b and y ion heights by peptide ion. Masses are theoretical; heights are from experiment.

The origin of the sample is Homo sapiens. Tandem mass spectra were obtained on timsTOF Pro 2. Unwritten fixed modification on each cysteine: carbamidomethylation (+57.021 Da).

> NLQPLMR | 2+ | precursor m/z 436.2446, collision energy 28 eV
306.159   38 y2, 356.193   42 b3
419.243   18 y3, 453.246   23 b4
516.296   99 y4, 566.330   21 b5
644.355   100 y5, 757.439   7 y6

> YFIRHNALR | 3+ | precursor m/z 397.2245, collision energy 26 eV
311.139   24 b2, 359.240   15 y3
383.725   57 y6^2, 440.267   88 y7^2
451.735   78 b7^2, 473.283   87 y4
508.277   65 b8^2, 513.801   100 y8^2
580.324   26 b4, 610.342   88 y5

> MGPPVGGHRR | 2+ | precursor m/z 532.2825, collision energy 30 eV
286.122   33 b3, 383.175   39 b4
468.279   53 y3, 482.243   41 b5
525.300   48 y4, 582.322   62 y5
681.390   11 y6, 733.345   91 b8
778.443   55 y7, 875.496   40 y8
889.446   100 b9, 932.517   51 y9

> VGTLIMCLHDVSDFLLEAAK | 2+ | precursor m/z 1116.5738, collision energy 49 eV
615.353   30 b6, 791.466   16 y7
888.468   100 b8, 993.525   14 y9
1140.554   33 b10, 1239.622   31 b11

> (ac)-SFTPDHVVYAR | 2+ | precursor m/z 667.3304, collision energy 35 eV
409.219   100 y3, 508.288   58 y4
607.356   26 y5, 744.415   65 y6
859.442   53 y7, 956.495   58 y8
1057.542   23 y9

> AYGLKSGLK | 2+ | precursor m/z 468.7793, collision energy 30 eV
292.129   33 b3, 317.218   12 y3
404.250   100 y4, 405.213   25 b4
532.345   68 y5, 620.340   25 b6
645.429   43 y6, 702.451   63 y7
865.514   48 y8

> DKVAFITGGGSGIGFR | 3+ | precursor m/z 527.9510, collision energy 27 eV
244.129   34 b2, 379.209   39 y3
414.235   31 b4, 445.243   61 b9^2
492.293   72 y4, 549.314   54 y5
561.303   84 b5, 636.346   47 y6
674.387   35 b6, 693.368   51 y7
750.389   27 y8, 775.435   27 b7
807.411   63 y9, 908.458   100 y10
1090.553   39 b12

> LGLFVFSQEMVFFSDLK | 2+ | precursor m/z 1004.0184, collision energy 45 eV
260.197   23 y2, 284.197   52 b3
375.224   43 y3, 431.265   46 b4
462.256   40 y4, 530.334   100 b5
609.324   83 y5, 677.402   67 b6
756.393   55 y6, 855.461   27 y7
892.493   27 b8, 986.502   64 y8
1021.535   46 b9, 1115.544   14 y9
1152.576   46 b10, 1243.603   14 y10
1251.644   71 b11, 1330.635   36 y11
1477.703   29 y12, 1576.772   32 y13

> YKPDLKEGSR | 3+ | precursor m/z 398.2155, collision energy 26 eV
319.172   50 y3, 345.201   16 y6^2
402.714   48 y7^2, 448.215   63 y4
451.241   100 y8^2, 515.288   33 y9^2
576.310   24 y5, 689.394   53 y6
745.424   14 b6, 804.421   53 y7
901.474   18 y8

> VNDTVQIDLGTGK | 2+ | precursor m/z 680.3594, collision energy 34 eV
305.182   67 y3, 329.146   52 b3
362.203   48 y4, 430.193   55 b4
475.287   68 y5, 529.262   49 b5
590.314   40 y6, 657.320   90 b6
703.398   100 y7, 831.457   42 y8
930.525   41 y9, 1031.573   10 y10
1146.600   44 y11, 1260.643   40 y12

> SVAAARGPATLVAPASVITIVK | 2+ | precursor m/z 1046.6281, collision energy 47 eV
359.265   16 y3, 460.313   100 y4
556.320   81 b6, 830.535   47 y8
927.587   39 y9, 1094.632   56 b12
1165.669   17 b13, 1632.943   44 b18

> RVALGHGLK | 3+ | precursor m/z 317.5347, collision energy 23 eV
256.177   34 b2, 317.218   44 y3
327.214   100 b3, 346.204   65 b7^2
440.298   53 b4, 497.319   61 b5
511.299   75 y5

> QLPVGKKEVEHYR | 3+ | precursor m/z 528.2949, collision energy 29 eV
338.182   85 y2, 339.203   29 b3
352.180   13 y5^2, 475.241   38 y3
480.749   44 y7^2, 495.293   48 b5
544.796   27 y8^2, 573.307   100 y9^2
604.284   58 y4, 622.841   50 y10^2
623.351   65 b11^2, 671.367   80 y11^2
703.352   30 y5, 727.909   14 y12^2
832.395   88 y6, 960.490   99 y7
1145.606   74 y9, 1244.675   12 y10
1245.695   13 b11, 1341.727   30 y11

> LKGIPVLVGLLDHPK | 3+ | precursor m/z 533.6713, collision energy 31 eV
299.208   65 b3, 381.224   77 y3
412.292   13 b4, 496.251   54 y4
509.345   51 b5, 594.361   13 y11^2
608.413   69 b6, 609.336   13 y5
679.414   31 y13^2, 721.497   100 b7
722.420   30 y6, 779.441   75 y7
878.509   28 y8, 991.594   14 y9